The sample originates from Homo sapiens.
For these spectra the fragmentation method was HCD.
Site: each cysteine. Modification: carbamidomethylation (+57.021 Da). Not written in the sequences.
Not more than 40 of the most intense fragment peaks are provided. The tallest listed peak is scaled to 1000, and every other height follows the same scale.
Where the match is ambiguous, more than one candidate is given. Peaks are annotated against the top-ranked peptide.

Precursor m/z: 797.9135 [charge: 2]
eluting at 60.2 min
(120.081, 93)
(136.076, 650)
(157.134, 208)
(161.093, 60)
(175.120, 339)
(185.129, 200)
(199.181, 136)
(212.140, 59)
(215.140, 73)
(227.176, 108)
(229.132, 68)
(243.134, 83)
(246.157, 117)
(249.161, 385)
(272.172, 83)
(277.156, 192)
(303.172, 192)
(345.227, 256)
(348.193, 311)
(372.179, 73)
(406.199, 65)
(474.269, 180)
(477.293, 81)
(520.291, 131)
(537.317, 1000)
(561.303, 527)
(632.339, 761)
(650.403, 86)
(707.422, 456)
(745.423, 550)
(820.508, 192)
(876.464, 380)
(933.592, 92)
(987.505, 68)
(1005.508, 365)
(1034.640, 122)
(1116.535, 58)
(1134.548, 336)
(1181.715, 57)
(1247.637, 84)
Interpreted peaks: 175.120 -> y1 +R, 246.157 -> y2 +A, 345.227 -> y3 +V, 474.269 -> y4 +E, 561.303 -> y5 +S, 632.339 -> y6 +A, 745.423 -> y7 +I, 876.464 -> y8 +M, 1005.508 -> y9 +E, 1134.548 -> y10 +E, 1247.637 -> y11 +L, 185.129 -> b2 +AI, 348.193 -> b3 +Y, 229.132 -> y2-NH3, 987.505 -> y9-H2O, 1116.535 -> y10-H2O, 157.134 -> a2, 215.140 -> int(LE-CO), 243.134 -> int(LE), 249.161 -> int(IY-CO), 277.156 -> int(IY), 372.179 -> int(LEE), 406.199 -> int(YLE), 136.076 -> imm. Y
Interpretation: AIYLEEMIASEVAR, confident
Mods: none
Formula: C70H115N17O23S
Mass error: +3.3 ppm
Matched intensity: 68%
Cleavages seen: 12 of 13
From protein: Upstream-binding protein 1 (UBP1, Q9NZI7)
Observed mass: 1593.812 Da
Order taken from the database: A1-I2